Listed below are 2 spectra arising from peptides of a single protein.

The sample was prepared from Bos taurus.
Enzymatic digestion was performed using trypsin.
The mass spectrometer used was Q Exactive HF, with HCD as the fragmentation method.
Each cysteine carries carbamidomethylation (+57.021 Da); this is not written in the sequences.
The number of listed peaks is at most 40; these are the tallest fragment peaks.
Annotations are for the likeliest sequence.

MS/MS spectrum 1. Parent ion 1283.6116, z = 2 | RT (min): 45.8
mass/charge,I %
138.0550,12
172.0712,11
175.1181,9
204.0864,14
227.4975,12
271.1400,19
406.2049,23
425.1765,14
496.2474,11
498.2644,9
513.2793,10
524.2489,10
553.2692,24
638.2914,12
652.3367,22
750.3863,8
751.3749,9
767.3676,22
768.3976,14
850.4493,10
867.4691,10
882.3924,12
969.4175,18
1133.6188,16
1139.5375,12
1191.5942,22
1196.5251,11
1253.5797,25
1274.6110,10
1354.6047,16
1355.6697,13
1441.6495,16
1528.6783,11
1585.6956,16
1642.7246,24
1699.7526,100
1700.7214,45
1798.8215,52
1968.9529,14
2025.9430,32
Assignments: 175.12 [y1], 406.20 [y4], 553.27 [y5], 652.34 [y6], 767.37 [y7], 882.39 [y8], 969.42 [y9], 1139.54 [y11], 1253.58 [y13], 1354.60 [y14], 1441.65 [y15], 1528.68 [y16], 1585.70 [y17], 1642.72 [y18], 1699.75 [y19], 1798.82 [y20], 1968.95 [y22], 2025.94 [y23], 172.07 [b2], 271.14 [b3], 768.40 [b10], 867.47 [b11], 425.18 [b6-NH3], 524.25 [b7-NH3], 638.29 [b9-NH3], 750.39 [b10-H2O], 751.37 [b10-NH3], 850.45 [b11-NH3], 1274.61 [prec-H2O^2]
Candidate: NGVGGGVGGIVGGGSSTGGGLSDDVFGSSR, probability 99%

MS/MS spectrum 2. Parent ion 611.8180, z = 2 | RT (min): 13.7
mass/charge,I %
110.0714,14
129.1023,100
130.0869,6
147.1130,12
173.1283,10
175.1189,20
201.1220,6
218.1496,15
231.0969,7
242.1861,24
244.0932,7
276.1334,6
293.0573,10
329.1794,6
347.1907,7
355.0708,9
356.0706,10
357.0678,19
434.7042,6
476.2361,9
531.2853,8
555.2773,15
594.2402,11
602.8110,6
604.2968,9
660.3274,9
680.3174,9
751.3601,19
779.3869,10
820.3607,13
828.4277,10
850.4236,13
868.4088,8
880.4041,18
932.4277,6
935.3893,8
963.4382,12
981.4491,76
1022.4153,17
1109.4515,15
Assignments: 147.11 [y1], 218.15 [y2], 347.19 [y3], 476.24 [y4], 604.30 [y5], 751.36 [y6], 880.40 [y7], 981.45 [y8], 555.28 [y9^2], 242.19 [b2], 129.10 [y1-H2O], 130.09 [y1-NH3], 201.12 [y2-NH3], 329.18 [y3-H2O], 963.44 [y8-H2O], 602.81 [prec-H2O^2], 231.10 [int TE], 276.13 [int FQ]
Candidate: LKTEFQEEAK, probability 99%
Likely also present: LSSDCEDQIR (2+, m/z 611.77): 175.12 [y1], 531.29 [y4], 660.33 [y5], 820.36 [y6], 935.39 [y7], 1022.42 [y8], 1109.45 [y9]

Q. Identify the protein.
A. Desmoplakin (DSP, E1BKT9).